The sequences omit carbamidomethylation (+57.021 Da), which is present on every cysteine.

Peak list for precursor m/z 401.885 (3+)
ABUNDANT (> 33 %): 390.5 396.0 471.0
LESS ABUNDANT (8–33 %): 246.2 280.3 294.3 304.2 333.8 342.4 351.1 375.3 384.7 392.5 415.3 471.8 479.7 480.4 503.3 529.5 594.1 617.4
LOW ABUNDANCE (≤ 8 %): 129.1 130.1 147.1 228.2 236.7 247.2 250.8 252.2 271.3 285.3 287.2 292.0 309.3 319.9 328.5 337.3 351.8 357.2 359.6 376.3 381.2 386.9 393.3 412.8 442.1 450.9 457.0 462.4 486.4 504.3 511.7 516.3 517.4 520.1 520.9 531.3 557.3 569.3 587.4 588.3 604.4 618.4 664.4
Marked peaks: 147.1 -> y1 +K, 246.2 -> y2 +V, 375.3 -> y3 +E, 503.3 -> y4 +Q, 617.4 -> y5 +N, 304.2 -> b2 +FR, 587.4 -> b5 +VPS, 294.3 -> b5^2, 351.1 -> b6^2 +N, 415.3 -> b7^2 +Q, 479.7 -> b8^2 +E, 529.5 -> b9^2 +V, 228.2 -> y2-H2O, 357.2 -> y3-H2O, 287.2 -> b2-NH3, 342.4 -> b6-H2O^2, 471.0 -> b8-H2O^2, 396.0 -> parent-H2O^3, 376.3 -> y3 iso1, 504.3 -> y4 iso1, 588.3 -> b5 iso1, 618.4 -> y5 iso1
Best hit: FRVPSNQEVK
Confidence in the match: 99%
Formula: C53H86N16O16
Taxon: Chlamydomonas reinhardtii
Order not fixed by the main ion series: F1-R2, V3-S5

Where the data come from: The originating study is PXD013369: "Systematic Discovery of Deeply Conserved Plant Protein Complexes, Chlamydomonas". Sample species: Chlamydomonas reinhardtii. The sample: run type: fraction series; strain: UTEX 2337 (cell wall-less); material: whole cells; extract: nuclear extract (CelLytic PN kit); method: size exclusion fractionation (BioSep-SEC-s4000), Orbitrap Fusion; fraction: 34. The protease here was trypsin. Fragment m/z values are accurate only to about 0.5.